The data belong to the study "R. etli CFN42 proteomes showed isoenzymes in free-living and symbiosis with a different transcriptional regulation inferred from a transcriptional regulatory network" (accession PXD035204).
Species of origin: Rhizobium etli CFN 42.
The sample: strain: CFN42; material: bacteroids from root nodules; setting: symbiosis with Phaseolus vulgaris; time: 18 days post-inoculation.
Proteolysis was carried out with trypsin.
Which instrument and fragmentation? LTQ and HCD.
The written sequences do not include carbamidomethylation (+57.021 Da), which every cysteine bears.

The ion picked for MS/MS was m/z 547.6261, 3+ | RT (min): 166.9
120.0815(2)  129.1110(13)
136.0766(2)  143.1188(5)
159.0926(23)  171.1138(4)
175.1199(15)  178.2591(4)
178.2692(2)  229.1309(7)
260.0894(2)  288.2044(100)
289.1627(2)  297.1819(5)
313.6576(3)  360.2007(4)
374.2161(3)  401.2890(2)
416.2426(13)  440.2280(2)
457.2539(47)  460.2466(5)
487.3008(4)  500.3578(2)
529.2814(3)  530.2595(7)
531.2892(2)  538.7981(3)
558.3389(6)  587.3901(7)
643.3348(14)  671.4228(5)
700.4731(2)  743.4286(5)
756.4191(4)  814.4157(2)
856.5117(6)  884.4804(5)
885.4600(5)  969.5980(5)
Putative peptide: AVLNEMVGALWPANR 99%
Chemical formula: C73H117N21O20S; Calculated mass: 1639.8504 Da; Precursor error: +3.7 ppm; Intensity explained: 40%; Cleavages seen: 9 of 14; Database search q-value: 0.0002; Source protein: Orotidine 5'-phosphate decarboxylase (pyrF, Q2KDF0); Measured neutral mass: 1639.856 Da; Order taken from the database: A1-V2, L3-V7
Peak annotations: 143.1188 = a2 | 159.0926 = Imm-W | 171.1138 = b2 | 175.1199 = y1 | 229.1309 = y4 2+ | 289.1627 = y2 | 313.6576 = y5-NH3 2+ | 360.2007 = y3 | 440.2280 = y4-NH3 | 457.2539 = y4 | 643.3348 = y5 | 756.4191 = y6 | 814.4157 = b8 | 884.4804 = y8 | 885.4600 = b9